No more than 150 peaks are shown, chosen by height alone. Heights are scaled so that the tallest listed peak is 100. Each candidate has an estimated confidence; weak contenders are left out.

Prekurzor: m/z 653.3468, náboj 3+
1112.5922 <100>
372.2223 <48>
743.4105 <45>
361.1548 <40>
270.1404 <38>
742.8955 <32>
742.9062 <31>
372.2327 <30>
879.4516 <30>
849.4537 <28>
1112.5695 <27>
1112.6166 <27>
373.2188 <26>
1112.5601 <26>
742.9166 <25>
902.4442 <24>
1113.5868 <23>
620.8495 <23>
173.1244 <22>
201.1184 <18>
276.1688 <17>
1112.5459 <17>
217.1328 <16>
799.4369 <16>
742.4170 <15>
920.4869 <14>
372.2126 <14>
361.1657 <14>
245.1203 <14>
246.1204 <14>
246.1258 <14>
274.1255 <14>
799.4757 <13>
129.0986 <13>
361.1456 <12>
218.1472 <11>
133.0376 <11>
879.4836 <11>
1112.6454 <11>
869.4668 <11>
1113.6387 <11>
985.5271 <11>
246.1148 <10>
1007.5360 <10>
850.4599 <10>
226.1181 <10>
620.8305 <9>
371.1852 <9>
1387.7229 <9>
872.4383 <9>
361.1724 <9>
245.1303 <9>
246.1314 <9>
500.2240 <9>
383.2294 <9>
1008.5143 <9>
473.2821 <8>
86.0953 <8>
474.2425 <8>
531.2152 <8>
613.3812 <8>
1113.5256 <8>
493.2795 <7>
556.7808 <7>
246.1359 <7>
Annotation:
y2	218.1472
y4	372.2223
y7	742.4170
y8	902.4442
y10	1112.5695
y10++	556.7808
y11++	620.8305
y12	1387.7229
y13++	742.8955
y14++	799.4369
y15++	879.4516
b2	201.1184
b3	361.1548
b4	474.2425
a2	173.1244
int(PGA)	226.1181
int(PFK)	373.2188
Imm-L/I	86.0953
Peptide call: SLC[Carbamidomethyl]IPFKPLC[Carbamidomethyl]ELQPGAK (prob. 99%)
Modifications: carbamidomethylation on C3 and carbamidomethylation on C10
Formula: C88H144N22O24S2
Mass error: +1.0 ppm
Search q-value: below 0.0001
From protein: Bifunctional glutamate/proline--tRNA ligase (EPRS1, P07814)
Location: 1478-1494
Organism: Homo sapiens
Observed mass: 1957.019 Da
Stretches of unproven order: S1-L2, P8-L9, E11-Q13, P14-G15, A16-K17

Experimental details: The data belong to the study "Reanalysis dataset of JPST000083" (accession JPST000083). Origin (species): Homo sapiens. enzyme=trypsin. Measured on TripleTOF 5600.